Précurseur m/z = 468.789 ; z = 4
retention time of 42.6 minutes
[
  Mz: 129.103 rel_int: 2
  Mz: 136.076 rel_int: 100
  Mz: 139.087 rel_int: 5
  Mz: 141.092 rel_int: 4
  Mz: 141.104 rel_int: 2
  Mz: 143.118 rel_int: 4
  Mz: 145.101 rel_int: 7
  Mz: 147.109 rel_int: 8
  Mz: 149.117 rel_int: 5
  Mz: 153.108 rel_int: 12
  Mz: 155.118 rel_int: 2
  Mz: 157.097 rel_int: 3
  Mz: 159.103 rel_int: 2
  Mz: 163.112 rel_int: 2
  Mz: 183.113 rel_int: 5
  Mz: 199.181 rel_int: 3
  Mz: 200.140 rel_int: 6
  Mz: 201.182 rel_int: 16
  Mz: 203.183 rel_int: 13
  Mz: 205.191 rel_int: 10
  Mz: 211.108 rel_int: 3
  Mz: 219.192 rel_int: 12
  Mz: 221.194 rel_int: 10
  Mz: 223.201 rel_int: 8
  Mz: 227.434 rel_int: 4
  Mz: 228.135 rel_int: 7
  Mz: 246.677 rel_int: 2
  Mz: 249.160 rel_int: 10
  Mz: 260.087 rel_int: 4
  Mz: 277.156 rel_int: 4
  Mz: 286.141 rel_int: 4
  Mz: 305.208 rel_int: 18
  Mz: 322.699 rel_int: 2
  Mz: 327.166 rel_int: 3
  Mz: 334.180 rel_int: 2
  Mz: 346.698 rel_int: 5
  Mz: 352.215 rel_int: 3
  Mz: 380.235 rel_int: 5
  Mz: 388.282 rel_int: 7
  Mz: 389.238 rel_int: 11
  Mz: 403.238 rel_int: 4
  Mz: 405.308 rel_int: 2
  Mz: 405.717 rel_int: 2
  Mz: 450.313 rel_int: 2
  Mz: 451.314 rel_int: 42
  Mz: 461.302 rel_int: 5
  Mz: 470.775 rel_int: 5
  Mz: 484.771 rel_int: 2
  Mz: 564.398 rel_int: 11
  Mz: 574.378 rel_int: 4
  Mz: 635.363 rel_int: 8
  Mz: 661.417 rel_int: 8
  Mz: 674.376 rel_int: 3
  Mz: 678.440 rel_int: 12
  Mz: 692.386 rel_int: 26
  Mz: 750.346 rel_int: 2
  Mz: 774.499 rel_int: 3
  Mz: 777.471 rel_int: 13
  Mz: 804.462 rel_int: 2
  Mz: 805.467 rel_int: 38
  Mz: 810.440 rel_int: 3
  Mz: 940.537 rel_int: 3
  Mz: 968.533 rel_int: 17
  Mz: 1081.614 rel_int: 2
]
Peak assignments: y1 +K[iTRAQ8plex] = 451.314; y2 +L = 564.398; y3 +N = 678.440; b3 +K[iTRAQ8plex]SD = 635.363; b4 +G = 692.386; b4²⁺ = 346.698; b5 +I = 805.467; b5²⁺ = 403.238; b6 +Y = 968.533; b6²⁺ = 484.771; b7 +I = 1081.614; y3-NH3 = 661.417; y4-NH3 = 774.499; b4-H2O = 674.376; a1 = 405.308; a5 = 777.471; a6 = 940.537; int. IN-CO = 200.140; int. IN = 228.135; int. SDG = 260.087; imm(Y) = 136.076; whole tag = 305.208
First choice: K[iTRAQ8plex]SDGIYIINLK[iTRAQ8plex]
P(correct): 95%
Calculated monoisotopic mass: 1871.1342 Da | Intensity explained: 60% | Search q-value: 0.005 | Observed mass: 1871.127 Da | Residues whose order the peaks leave open: K1-D3

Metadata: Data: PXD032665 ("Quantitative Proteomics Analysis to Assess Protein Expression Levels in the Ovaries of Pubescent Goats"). Origin (species): Capra hircus. Sample details: strain: Anhui white goat; material: ovary; itraq mix: prepubertal and pubertal ovaries. Digestion enzyme: trypsin. The mass spectrometer was Q Exactive HF.